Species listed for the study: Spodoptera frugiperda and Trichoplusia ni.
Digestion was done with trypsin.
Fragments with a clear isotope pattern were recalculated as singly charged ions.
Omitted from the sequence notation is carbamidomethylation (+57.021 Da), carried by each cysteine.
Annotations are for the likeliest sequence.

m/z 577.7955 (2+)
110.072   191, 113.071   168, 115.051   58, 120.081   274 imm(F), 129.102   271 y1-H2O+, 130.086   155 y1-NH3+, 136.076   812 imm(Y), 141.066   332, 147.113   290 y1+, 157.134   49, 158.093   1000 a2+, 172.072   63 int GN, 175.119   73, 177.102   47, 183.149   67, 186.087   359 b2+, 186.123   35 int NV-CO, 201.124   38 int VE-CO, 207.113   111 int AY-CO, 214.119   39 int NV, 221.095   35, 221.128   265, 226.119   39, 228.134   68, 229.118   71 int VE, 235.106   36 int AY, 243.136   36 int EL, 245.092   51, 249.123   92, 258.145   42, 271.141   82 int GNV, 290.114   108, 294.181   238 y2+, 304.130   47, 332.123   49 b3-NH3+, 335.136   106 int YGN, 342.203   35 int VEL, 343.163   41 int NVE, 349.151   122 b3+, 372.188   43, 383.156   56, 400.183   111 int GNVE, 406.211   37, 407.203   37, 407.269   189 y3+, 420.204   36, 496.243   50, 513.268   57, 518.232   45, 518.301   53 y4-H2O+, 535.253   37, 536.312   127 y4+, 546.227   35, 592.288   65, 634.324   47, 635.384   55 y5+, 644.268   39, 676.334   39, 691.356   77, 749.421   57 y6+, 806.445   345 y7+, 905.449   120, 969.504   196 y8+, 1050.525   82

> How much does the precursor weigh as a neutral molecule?
Applying (m/z − 1.00728) × 2 yields 1153.576 Da.

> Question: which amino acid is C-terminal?
K = lysine.

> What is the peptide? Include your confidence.
NAYGNVELFK
Est. probability: 99%

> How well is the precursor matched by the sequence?
That is an error of -0.3 ppm, since the calculated m/z is 577.7957.